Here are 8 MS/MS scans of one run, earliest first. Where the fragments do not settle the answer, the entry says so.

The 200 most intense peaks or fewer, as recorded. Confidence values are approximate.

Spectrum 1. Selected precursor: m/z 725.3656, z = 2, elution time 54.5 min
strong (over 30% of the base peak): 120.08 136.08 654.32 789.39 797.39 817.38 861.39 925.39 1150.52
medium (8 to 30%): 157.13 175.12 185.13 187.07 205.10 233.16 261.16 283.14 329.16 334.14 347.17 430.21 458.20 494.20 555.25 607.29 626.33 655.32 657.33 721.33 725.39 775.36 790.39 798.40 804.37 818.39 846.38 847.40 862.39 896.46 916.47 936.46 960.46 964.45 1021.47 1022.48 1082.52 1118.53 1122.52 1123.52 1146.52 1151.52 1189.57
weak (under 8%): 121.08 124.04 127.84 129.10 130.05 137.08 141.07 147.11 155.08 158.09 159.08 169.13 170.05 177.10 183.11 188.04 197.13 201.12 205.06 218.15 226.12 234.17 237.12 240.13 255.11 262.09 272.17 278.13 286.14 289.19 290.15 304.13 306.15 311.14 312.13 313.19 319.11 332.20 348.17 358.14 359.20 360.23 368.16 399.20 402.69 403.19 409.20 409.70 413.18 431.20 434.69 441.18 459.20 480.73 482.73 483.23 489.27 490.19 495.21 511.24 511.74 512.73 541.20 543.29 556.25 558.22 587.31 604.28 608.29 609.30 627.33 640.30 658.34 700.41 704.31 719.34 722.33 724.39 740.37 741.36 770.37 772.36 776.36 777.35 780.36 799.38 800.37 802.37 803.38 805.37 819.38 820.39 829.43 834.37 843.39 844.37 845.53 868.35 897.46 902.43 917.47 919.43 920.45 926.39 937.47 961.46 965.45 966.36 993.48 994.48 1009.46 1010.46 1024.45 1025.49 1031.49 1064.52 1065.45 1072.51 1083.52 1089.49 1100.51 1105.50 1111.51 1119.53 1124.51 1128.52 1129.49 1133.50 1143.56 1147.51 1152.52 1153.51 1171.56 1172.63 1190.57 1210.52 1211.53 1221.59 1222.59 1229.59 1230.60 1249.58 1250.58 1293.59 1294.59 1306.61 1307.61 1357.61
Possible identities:
- FLASDSEITVS[Formyl]PR, probability 40%
- FLASDSEIT[Formyl]VSPR, probability 35%
Measured neutral mass: 1448.717 Da
Interpreted peaks for the first candidate: 120.08 = F immonium; 121.08 = F immonium isotope; 158.09 = y1-NH3; 175.12 = y1; 233.16 = a2; 234.17 = a2 isotope; 261.16 = b2; 272.17 = y2; 332.20 = b3; 587.31 = y5; 829.43 = y7; 916.47 = y8; 917.47 = y8 isotope; 936.46 = a9; 937.47 = a9 isotope; 964.45 = b9; 965.45 = b9 isotope; 1031.49 = y9; 1100.51 = y10-H2O; 1118.53 = y10; 1119.53 = y10 isotope; 1171.56 = y11-H2O; 1189.57 = y11; 1190.57 = y11 isotope

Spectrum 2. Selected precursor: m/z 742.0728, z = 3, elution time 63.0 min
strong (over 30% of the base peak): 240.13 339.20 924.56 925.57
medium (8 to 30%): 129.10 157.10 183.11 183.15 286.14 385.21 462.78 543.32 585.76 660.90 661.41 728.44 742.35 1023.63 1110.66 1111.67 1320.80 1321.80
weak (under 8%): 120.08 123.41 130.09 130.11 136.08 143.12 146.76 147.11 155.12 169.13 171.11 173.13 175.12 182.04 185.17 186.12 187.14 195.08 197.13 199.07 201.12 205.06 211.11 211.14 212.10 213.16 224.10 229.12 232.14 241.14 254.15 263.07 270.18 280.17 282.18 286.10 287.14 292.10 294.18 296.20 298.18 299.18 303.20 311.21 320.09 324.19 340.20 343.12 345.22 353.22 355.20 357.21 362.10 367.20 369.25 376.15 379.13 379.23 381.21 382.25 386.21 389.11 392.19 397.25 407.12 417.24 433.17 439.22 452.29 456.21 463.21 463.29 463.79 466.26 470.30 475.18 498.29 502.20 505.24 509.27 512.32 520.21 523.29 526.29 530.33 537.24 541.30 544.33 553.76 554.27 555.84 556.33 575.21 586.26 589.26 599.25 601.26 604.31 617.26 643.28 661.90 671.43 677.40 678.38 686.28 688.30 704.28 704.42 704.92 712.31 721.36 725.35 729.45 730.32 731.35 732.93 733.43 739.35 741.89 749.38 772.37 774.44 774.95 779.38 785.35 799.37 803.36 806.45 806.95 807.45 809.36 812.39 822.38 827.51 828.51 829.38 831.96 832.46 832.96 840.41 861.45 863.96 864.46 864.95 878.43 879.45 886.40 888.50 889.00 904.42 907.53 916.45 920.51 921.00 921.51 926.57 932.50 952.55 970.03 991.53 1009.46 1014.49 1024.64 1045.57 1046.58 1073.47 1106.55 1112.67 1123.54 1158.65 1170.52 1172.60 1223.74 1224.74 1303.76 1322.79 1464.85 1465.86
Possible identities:
- GVT[Formyl]VIDM[Oxidation]GSPISVPVGKPTLGR, probability 50%
- [Formyl]-GVTVIDM[Oxidation]GSPISVPVGKPTLGR, probability 25%
Measured neutral mass: 2223.197 Da
Interpreted peaks for the first candidate: 129.10 = a2; 130.11 = a2 isotope; 143.12 = internal-LG-CO; 157.10 = b2; 169.13 = internal-VP-CO; 171.11 = internal-LG; 173.13 = internal-IS-CO; 175.12 = y1; 183.11 = internal-IS-H2O; 183.15 = internal-PI-CO; 185.17 = internal-VI-CO; 186.12 = internal-GK; 197.13 = internal-VP; 201.12 = internal-IS; 205.06 = internal-M[Oxidation]G; 211.11 = internal-VT[Formyl]-H2O; 211.14 = internal-PI; 213.16 = internal-VI; 229.12 = internal-VT[Formyl]; 232.14 = y2; 254.15 = internal-PVG; 263.07 = internal-DM[Oxidation]; 280.17 = internal-SPI-H2O; 286.14 = b3; 287.14 = b3 isotope; 292.10 = internal-M[Oxidation]GS; 296.20 = internal-VPV; 298.18 = internal-SPI; 299.18 = internal-SPI isotope; 320.09 = internal-DM[Oxidation]G; 345.22 = y3; 353.22 = internal-VPVG; 357.21 = a4; 367.20 = b4-H2O; 376.15 = internal-IDM[Oxidation]; 382.25 = internal-PVGK; 385.21 = b4; 386.21 = b4 isotope; 397.25 = internal-PISV; 407.12 = internal-DM[Oxidation]GS; 433.17 = internal-IDM[Oxidation]G; 462.78 = y9++; 463.29 = y9++ isotope; 463.79 = y9++ 2nd isotope; 470.30 = a5; 498.29 = b5; 512.32 = y10++; 526.29 = y5-NH3; 543.32 = y5; 544.33 = y5 isotope; 555.84 = y11++; 556.33 = y11++ isotope; 660.90 = y13++; 661.41 = y13++ isotope; 661.90 = y13++ 2nd isotope; 704.42 = y14++; 704.92 = y14++ isotope; 728.44 = y7; 729.45 = y7 isotope; 732.93 = y15++; 733.43 = y15++ isotope; 806.45 = y16++; 806.95 = y16++ isotope; 807.45 = y16++ 2nd isotope; 827.51 = y8; 828.51 = y8 isotope; 831.96 = y17-CH4SO++; 832.46 = y17-CH4SO++ isotope; 832.96 = y17-CH4SO++ 2nd isotope; 840.41 = b9-CH4SO; 863.96 = y17++; 864.46 = y17++ isotope; 886.40 = b9-H2O; 920.51 = y18++; 924.56 = y9; 925.57 = y9 isotope; 926.57 = y9 2nd isotope; 970.03 = y19++; 1023.63 = y10; 1110.66 = y11; 1111.67 = y11 isotope; 1112.67 = y11 2nd isotope; 1223.74 = y12; 1224.74 = y12 isotope; 1303.76 = y13-NH3; 1320.80 = y13; 1321.80 = y13 isotope; 1464.85 = y15; 1465.86 = y15 isotope

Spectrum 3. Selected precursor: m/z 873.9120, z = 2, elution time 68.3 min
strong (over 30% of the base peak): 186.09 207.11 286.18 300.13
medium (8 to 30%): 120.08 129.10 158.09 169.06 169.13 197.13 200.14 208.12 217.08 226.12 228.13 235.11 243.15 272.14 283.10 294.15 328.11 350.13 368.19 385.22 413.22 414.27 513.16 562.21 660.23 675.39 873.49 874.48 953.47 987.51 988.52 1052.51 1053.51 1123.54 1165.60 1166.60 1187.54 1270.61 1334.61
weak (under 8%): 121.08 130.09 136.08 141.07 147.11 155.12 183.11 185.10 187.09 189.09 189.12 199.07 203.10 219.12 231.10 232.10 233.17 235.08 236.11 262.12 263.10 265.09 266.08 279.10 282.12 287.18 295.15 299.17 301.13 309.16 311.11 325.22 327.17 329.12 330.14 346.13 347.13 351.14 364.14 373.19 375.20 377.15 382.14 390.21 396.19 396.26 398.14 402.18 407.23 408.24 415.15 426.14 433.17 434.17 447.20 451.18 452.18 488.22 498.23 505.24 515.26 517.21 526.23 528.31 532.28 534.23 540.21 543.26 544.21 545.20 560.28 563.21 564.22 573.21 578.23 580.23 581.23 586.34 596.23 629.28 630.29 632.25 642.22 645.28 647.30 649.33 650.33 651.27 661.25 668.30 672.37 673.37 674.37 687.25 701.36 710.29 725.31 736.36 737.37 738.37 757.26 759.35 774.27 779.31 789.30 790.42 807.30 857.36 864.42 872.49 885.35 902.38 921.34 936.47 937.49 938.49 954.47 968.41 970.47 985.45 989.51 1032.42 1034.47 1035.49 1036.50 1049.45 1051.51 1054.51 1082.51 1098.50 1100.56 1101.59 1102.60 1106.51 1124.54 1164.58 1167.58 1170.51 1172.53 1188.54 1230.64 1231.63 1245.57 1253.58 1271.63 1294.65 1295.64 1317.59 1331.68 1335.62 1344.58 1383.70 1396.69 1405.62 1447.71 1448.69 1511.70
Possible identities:
- SFDTEIDSLSNQIM[Oxidation]K isolated at M+3, probability 98%
Molecular formula: C73H118N18O29S | Calculated monoisotopic mass: 1742.8033 Da | Protein match: ATP synthase CF0 subunit B (atpG, A0A6B7ILF6) | Measured neutral mass: 1745.809 Da (M+3 peak)
Interpreted peaks: 120.08 = F immonium; 121.08 = F immonium isotope; 129.10 = y1-H2O; 130.09 = y1-NH3; 147.11 = y1; 207.11 = a2; 208.12 = a2 isotope; 235.11 = b2; 236.11 = b2 isotope; 294.15 = y2; 295.15 = y2 isotope; 350.13 = b3; 351.14 = b3 isotope; 407.23 = y3; 408.24 = y3 isotope; 433.17 = b4-H2O; 451.18 = b4; 562.21 = b5-H2O; 563.21 = b5-H2O isotope; 564.22 = b5-H2O 2nd isotope; 580.23 = b5; 581.23 = b5 isotope; 649.33 = y5; 736.36 = y6; 737.37 = y6 isotope; 738.37 = y6 2nd isotope; 872.49 = y8-CH4SO; 873.49 = y8-CH4SO isotope; 936.47 = y8; 987.51 = y9-CH4SO; 988.52 = y9-CH4SO isotope; 989.51 = y9-CH4SO 2nd isotope; 1034.47 = y9-NH3; 1051.51 = y9; 1052.51 = y9 isotope; 1053.51 = y9 2nd isotope; 1054.51 = y9 3rd isotope; 1164.58 = y10

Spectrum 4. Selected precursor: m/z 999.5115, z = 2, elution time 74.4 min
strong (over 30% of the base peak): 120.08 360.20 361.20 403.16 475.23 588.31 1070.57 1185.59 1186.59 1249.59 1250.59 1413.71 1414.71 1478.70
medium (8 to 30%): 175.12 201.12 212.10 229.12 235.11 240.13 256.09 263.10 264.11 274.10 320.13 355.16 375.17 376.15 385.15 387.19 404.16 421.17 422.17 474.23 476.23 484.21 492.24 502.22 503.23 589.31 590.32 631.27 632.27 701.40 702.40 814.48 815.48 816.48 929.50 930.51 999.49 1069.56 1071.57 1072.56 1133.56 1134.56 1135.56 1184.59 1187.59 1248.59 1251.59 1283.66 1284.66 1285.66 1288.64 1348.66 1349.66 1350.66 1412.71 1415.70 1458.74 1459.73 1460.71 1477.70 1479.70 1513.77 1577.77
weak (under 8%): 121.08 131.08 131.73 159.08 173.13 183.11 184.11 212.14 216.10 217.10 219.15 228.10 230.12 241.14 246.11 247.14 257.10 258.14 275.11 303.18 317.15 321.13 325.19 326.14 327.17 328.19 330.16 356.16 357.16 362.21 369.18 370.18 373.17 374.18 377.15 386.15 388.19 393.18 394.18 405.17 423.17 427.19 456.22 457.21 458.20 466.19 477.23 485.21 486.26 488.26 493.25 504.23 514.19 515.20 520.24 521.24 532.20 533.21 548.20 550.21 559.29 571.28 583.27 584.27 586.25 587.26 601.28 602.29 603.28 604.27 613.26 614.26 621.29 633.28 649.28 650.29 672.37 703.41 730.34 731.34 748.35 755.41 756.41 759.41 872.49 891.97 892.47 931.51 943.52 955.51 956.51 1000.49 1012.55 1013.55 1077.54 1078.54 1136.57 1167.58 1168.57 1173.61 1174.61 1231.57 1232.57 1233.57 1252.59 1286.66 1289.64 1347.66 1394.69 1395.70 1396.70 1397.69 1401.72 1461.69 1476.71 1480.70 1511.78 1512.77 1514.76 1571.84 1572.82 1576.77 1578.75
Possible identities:
- TNPNLGLDTEALSLATPS[Formyl]R, probability 35%
Measured neutral mass: 1997.008 Da
Interpreted peaks: 175.12 = y1; 216.10 = b2; 387.19 = y3; 427.19 = b4; 559.29 = y5; 672.37 = y6; 759.41 = y7; 872.49 = y8; 891.97 = y17++; 892.47 = y17++ isotope; 943.52 = y9; 1173.61 = y11; 1174.61 = y11 isotope; 1288.64 = y12; 1289.64 = y12 isotope; 1401.72 = y13; 1458.74 = y14; 1571.84 = y15

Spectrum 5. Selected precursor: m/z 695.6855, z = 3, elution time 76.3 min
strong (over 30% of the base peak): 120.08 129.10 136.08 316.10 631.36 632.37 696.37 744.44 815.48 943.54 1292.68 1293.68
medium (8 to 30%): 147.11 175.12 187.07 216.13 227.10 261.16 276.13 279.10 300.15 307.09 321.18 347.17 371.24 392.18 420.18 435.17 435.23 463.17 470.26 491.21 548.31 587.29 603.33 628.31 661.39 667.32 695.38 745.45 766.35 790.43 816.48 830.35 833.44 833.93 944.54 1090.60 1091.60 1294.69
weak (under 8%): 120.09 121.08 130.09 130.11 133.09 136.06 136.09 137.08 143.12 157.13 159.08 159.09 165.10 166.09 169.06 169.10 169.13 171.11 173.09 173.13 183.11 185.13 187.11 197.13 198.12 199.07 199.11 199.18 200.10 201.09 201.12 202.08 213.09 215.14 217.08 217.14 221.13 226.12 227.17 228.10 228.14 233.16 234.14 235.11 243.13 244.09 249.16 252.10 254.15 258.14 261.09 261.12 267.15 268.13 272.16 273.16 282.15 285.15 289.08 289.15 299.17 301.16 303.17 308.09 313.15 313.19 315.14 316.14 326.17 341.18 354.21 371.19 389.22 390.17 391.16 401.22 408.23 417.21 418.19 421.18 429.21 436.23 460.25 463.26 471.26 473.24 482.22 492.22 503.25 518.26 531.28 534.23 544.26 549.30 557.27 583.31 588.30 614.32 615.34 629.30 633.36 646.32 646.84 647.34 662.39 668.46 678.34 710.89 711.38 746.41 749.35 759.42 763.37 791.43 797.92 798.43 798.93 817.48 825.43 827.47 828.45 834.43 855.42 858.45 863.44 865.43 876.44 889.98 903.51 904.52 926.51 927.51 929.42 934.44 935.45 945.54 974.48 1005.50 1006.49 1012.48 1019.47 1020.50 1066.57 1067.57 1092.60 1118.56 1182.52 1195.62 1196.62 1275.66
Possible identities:
- [Formyl]-DYLASSKPEYLEIINSSK, probability 85%
Molecular formula: C93H145N21O33 | Calculated monoisotopic mass: 2084.0314 Da | Protein match: ATP synthase subunit alpha (atpA, A0A6B7IHV9) | Measured neutral mass: 2084.035 Da
Interpreted peaks: 129.10 = y1-H2O; 130.09 = y1-NH3; 130.11 = y1-H2O isotope; 136.08 = Y immonium; 137.08 = Y immonium isotope; 147.11 = y1; 216.13 = y2-H2O; 217.14 = y2-H2O isotope; 234.14 = y2; 254.15 = internal-LAS-H2O; 272.16 = internal-LAS; 279.10 = a2; 289.08 = b2-H2O; 303.17 = y3-H2O; 307.09 = b2; 308.09 = b2 isotope; 313.19 = internal-SKP; 321.18 = y3; 390.17 = internal-PEY; 392.18 = a3; 417.21 = y4-H2O; 418.19 = y4-NH3; 420.18 = b3; 421.18 = b3 isotope; 491.21 = b4; 492.22 = b4 isotope; 518.26 = internal-KPEY; 531.28 = y5-NH3; 548.31 = y5; 549.30 = y5 isotope; 646.84 = y11++; 647.34 = y11++ isotope; 661.39 = y6; 662.39 = y6 isotope; 710.89 = y12++; 790.43 = y7; 791.43 = y7 isotope; 797.92 = y14++; 798.43 = y14++ isotope; 798.93 = y14++ 2nd isotope; 833.44 = y15++; 889.98 = y16++; 903.51 = y8; 904.52 = y8 isotope; 1019.47 = b9; 1066.57 = y9; 1067.57 = y9 isotope; 1182.52 = b10; 1195.62 = y10; 1196.62 = y10 isotope; 1275.66 = y11-NH3; 1292.68 = y11; 1293.68 = y11 isotope; 1294.69 = y11 2nd isotope

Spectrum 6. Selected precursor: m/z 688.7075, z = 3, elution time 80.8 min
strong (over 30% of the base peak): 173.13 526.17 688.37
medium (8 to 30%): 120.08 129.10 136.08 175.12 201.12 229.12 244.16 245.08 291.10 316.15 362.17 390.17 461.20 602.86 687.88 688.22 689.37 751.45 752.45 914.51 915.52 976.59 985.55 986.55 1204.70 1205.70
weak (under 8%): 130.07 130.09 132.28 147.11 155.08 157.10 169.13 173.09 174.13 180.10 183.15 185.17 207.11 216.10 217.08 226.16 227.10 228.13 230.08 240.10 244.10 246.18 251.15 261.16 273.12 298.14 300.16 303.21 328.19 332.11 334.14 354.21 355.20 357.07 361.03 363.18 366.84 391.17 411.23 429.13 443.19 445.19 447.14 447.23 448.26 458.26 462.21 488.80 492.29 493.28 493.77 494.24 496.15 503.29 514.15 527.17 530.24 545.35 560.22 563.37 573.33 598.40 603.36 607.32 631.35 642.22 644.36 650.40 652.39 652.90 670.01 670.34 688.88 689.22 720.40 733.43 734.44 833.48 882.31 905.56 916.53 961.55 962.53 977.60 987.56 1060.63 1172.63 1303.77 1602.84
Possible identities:
- SLDESDLVDIAGHILLQPK isolated at M+1, probability 99%
Molecular formula: C91H151N23O31 | Calculated monoisotopic mass: 2062.0946 Da | Protein match: Photosystem II cytochrome c550 (psbV, A0A6B7IKI5) | Measured neutral mass: 2063.101 Da (M+1 peak)
Interpreted peaks: 129.10 = y1-H2O; 130.09 = y1-NH3; 147.11 = y1; 173.13 = a2; 174.13 = a2 isotope; 201.12 = b2; 226.16 = y2-H2O; 244.16 = y2; 298.14 = b3-H2O; 300.16 = internal-DIA; 316.15 = b3; 332.11 = internal-DES; 354.21 = y3-H2O; 355.20 = y3-NH3; 445.19 = b4; 447.14 = internal-DESD; 488.80 = y9++; 545.35 = y10++; 598.40 = y5; 602.86 = y11++; 603.36 = y11++ isotope; 652.39 = y12++; 652.90 = y12++ isotope; 905.56 = y8; 976.59 = y9; 977.60 = y9 isotope; 1204.70 = y11; 1205.70 = y11 isotope; 1303.77 = y12

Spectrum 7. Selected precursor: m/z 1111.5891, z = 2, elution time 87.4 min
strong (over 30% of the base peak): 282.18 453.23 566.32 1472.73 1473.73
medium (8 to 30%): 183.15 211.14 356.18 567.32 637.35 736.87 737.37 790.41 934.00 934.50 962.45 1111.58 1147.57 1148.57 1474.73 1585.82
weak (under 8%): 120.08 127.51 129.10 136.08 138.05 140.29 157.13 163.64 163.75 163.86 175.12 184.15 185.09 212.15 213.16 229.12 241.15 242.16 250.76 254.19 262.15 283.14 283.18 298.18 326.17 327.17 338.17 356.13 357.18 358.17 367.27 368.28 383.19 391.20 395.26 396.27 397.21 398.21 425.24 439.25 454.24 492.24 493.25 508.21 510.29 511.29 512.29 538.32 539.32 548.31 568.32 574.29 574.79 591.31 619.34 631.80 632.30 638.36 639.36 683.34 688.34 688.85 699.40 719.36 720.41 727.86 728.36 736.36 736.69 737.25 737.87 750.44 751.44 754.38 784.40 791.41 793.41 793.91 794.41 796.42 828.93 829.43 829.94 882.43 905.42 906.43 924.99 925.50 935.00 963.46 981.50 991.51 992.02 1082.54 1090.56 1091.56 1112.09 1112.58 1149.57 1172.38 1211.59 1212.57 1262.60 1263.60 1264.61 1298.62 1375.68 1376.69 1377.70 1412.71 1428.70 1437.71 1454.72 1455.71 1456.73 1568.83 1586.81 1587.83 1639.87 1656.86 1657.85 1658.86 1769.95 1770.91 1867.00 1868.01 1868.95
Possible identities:
- [Formyl]-VLDPLAIPIDGKGDAQVTESR, probability 90%
Molecular formula: C96H160N26O34 | Calculated monoisotopic mass: 2221.1590 Da | Protein match: ATP synthase subunit alpha (atpA, A0A6B7IHV9) | Measured neutral mass: 2221.164 Da
Interpreted peaks: 175.12 = y1; 183.15 = internal-PL-CO; 184.15 = internal-PL-CO isotope; 211.14 = internal-PL; 212.15 = internal-PL isotope; 213.16 = a2; 229.12 = internal-LD; 241.15 = b2; 242.16 = b2 isotope; 262.15 = y2; 282.18 = internal-PLA; 283.18 = internal-PLA isotope; 326.17 = internal-LDP; 327.17 = internal-LDP isotope; 338.17 = b3-H2O; 356.18 = b3; 357.18 = b3 isotope; 358.17 = internal-DGKG; 383.19 = internal-PIDG; 391.20 = y3; 395.26 = internal-PLAI; 396.27 = internal-PLAI isotope; 397.21 = internal-DPLA; 398.21 = internal-DPLA isotope; 425.24 = a4; 439.25 = internal-LDPL; 453.23 = b4; 454.24 = b4 isotope; 492.24 = y4; 493.25 = y4 isotope; 511.29 = internal-PIDGK; 512.29 = internal-PIDGK isotope; 538.32 = a5; 539.32 = a5 isotope; 548.31 = b5-H2O; 566.32 = b5; 567.32 = b5 isotope; 574.29 = y11++; 574.79 = y11++ isotope; 591.31 = y5; 619.34 = b6-H2O; 631.80 = y12++; 632.30 = y12++ isotope; 637.35 = b6; 638.36 = b6 isotope; 639.36 = b6 2nd isotope; 688.34 = y13++; 688.85 = y13++ isotope; 719.36 = y6; 727.86 = y14-H2O++; 728.36 = y14-NH3++; 736.87 = y14++; 737.37 = y14++ isotope; 737.87 = y14++ 2nd isotope; 750.44 = b7; 751.44 = b7 isotope; 784.40 = y15-H2O++; 790.41 = y7; 791.41 = y7 isotope; 793.41 = y15++; 793.91 = y15++ isotope; 794.41 = y15++ 2nd isotope; 828.93 = y16++; 829.43 = y16++ isotope; 924.99 = y18-H2O++; 934.00 = y18++; 934.50 = y18++ isotope; 935.00 = y18++ 2nd isotope; 962.45 = y9; 963.46 = y9 isotope; 991.51 = y19++; 992.02 = y19++ isotope; 1090.56 = y10; 1091.56 = y10 isotope; 1111.58 = precursor++; 1112.09 = precursor++ isotope; 1112.58 = precursor++ 2nd isotope; 1147.57 = y11; 1148.57 = y11 isotope; 1149.57 = y11 2nd isotope; 1262.60 = y12; 1263.60 = y12 isotope; 1264.61 = y12 2nd isotope; 1375.68 = y13; 1376.69 = y13 isotope; 1377.70 = y13 2nd isotope; 1454.72 = y14-H2O; 1455.71 = y14-NH3; 1472.73 = y14; 1473.73 = y14 isotope; 1474.73 = y14 2nd isotope; 1585.82 = y15; 1586.81 = y15 isotope; 1656.86 = y16; 1657.85 = y16 isotope; 1658.86 = y16 2nd isotope; 1769.95 = y17; 1867.00 = y18; 1868.01 = y18 isotope

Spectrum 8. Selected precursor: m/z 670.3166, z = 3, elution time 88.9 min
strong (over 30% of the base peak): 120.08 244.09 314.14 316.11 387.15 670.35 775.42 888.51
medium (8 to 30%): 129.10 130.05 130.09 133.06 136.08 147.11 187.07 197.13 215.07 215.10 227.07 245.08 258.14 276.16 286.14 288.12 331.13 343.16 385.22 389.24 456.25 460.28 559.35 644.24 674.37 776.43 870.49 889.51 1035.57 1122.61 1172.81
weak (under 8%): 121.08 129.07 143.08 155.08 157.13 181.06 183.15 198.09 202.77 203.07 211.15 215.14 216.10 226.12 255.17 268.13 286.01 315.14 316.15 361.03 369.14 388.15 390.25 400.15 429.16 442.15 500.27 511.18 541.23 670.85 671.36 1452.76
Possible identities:
- [Formyl]-GEVDQSDQSFLTDVALEK, probability 80%
Measured neutral mass: 2007.928 Da
Interpreted peaks: 120.08 = F immonium; 121.08 = F immonium isotope; 129.10 = y1-H2O; 130.09 = y1-NH3; 147.11 = y1; 187.07 = a2; 197.13 = internal-LT-H2O; 198.09 = internal-QS-H2O; 203.07 = internal-SD; 215.07 = b2; 215.10 = internal-VD; 215.14 = internal-LT; 216.10 = internal-QS; 244.09 = internal-DQ; 258.14 = y2-H2O; 276.16 = y2; 286.14 = a3; 314.14 = b3; 315.14 = b3 isotope; 316.15 = internal-TDV; 331.13 = internal-DQS; 343.16 = internal-VDQ; 389.24 = y3; 390.25 = y3 isotope; 429.16 = b4; 460.28 = y4; 559.35 = y5; 674.37 = y6; 775.42 = y7; 776.43 = y7 isotope; 870.49 = y8-H2O; 888.51 = y8; 889.51 = y8 isotope; 1035.57 = y9; 1122.61 = y10

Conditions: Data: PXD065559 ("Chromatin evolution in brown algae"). Nuclei isolation and acid extraction of histones, TCA precipitation, short run on 14% SDS-PAGE, in-gel trypsin digestion; nanoLC-MS/MS on C18 with Orbitrap Astral (DDA, HCD) or Orbitrap Exploris 480. The sample: organism: Undaria pinnatifida; medium: Provasoli enriched seawater; extract: acid-extracted histones, in-gel trypsin digest; method: Orbitrap Astral, data-dependent acquisition. Proteolysis: trypsin. Fragmentation = HCD.